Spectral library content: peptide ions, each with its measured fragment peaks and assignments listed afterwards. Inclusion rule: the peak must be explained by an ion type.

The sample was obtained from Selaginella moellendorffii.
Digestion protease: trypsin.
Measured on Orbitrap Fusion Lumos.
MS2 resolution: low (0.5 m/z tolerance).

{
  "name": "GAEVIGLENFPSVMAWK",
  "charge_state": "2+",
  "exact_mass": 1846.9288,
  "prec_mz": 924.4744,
  "peakList": [[535.5,29,"y4"],[640.6,20,"b7"],[746.8,19,"y13^2"],[769.6,24,"b8"],[818.7,100,"y7"],[819.6,33,"y7 13C"],[883.8,43,"b9"],[965.8,47,"y8"],[1013.8,40,"b10-NH3"],[1014.7,22,"b10-NH3 13C"],[1030.8,67,"b10"],[1031.8,36,"b10 13C"],[1079.8,48,"y9"],[1080.8,19,"y9 13C"],[1208.8,88,"y10"],[1209.8,31,"y10 13C"],[1313.8,38,"b13"],[1322.0,19,"y11"],[1379.0,90,"y12"],[1380.0,32,"y12 13C"],[1445.0,36,"b14"],[1492.0,17,"y13"],[1516.1,25,"b15"]]
}
Match confidence: 99%

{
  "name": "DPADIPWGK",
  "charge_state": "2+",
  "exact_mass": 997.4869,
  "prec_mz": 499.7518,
  "peakList": [[185.2,5,"a2"],[213.3,8,"b2"],[266.2,5,"b3-H2O"],[284.2,19,"b3"],[358.3,11,"y6^2"],[390.4,4,"y3"],[399.3,38,"b4"],[400.2,6,"b4 13C"],[442.4,72,"y8^2"],[470.4,5,"y4-NH3"],[484.4,11,"a5"],[487.5,84,"y4"],[488.5,27,"y4 13C"],[491.0,100,"parent-H2O^2"],[512.4,32,"b5"],[513.5,6,"b5 13C"],[600.5,39,"y5"],[601.5,11,"y5 13C"],[609.4,6,"b6"],[715.6,72,"y6"],[716.6,25,"y6 13C"],[786.6,60,"y7"],[787.6,25,"y7 13C"],[795.6,8,"b7"],[834.6,26,"b8-H2O"],[835.5,12,"b8-H2O 13C"],[852.6,5,"b8"]]
}
Match confidence: 99%

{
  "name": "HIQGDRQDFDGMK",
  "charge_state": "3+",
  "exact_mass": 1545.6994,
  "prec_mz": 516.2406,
  "peakList": [[223.2,10,"a2"],[251.2,10,"b2"],[335.3,22,"y3"],[475.8,11,"b8^2"],[499.0,17,"y8^2"],[551.4,8,"b5"],[585.1,10,"y10^2"],[597.5,9,"y5"],[607.0,50,"b10^2"],[635.6,30,"b11^2"],[649.1,100,"y11^2"],[700.9,21,"b12^2"],[705.7,73,"y12^2"]]
}
Match confidence: 99%

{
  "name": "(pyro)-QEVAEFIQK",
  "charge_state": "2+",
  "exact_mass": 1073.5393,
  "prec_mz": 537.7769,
  "peakList": [[258.2,29,"y2-NH3"],[275.3,21,"y2"],[312.2,14,"a3"],[340.2,64,"b3"],[383.3,12,"a4"],[388.4,21,"y3"],[411.3,100,"b4"],[412.3,17,"b4 13C"],[418.0,49,"y7^2"],[518.4,21,"y4-NH3"],[528.7,51,"parent-H2O^2"],[664.5,96,"y5"],[665.6,34,"y5 13C"],[687.5,44,"b6"],[688.5,14,"b6 13C"],[735.6,69,"y6"],[736.6,26,"y6 13C"],[800.5,45,"b7"],[801.6,21,"b7 13C"],[928.6,19,"b8"],[929.6,11,"b8 13C"]]
}
Match confidence: 99%

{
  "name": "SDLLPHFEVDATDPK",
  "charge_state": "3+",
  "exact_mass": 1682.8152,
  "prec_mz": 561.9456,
  "peakList": [[203.2,3,"b2"],[244.2,5,"y2"],[316.2,8,"b3"],[628.7,95,"y11^2"],[685.0,22,"y12^2"],[721.3,55,"b13^2"],[741.8,100,"y13^2"]]
}
Match confidence: 99%

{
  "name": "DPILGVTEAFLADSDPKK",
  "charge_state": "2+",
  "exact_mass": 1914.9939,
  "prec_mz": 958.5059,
  "peakList": [[372.3,25,"y3"],[439.4,16,"b4"],[574.5,15,"y5"],[595.5,32,"b6"],[689.6,24,"y6"],[760.6,37,"y7"],[761.5,14,"y7 13C"],[873.7,35,"y8"],[874.7,24,"y8 13C"],[896.7,37,"b9"],[897.7,15,"b9 13C"],[1020.7,53,"y9"],[1021.8,31,"y9 13C"],[1043.8,41,"b10"],[1044.9,25,"b10 13C"],[1091.8,49,"y10"],[1092.9,32,"y10 13C"],[1156.9,30,"b11"],[1157.9,20,"b11 13C"],[1220.9,36,"y11"],[1221.9,17,"y11 13C"],[1228.0,25,"b12"],[1229.0,15,"b12 13C"],[1321.9,100,"y12"],[1322.9,75,"y12 13C"],[1421.0,19,"y13"],[1422.1,16,"y13 13C"],[1478.1,82,"y14"],[1479.1,69,"y14 13C"],[1591.2,18,"y15"],[1592.1,22,"y15 13C"]]
}
Match confidence: 99%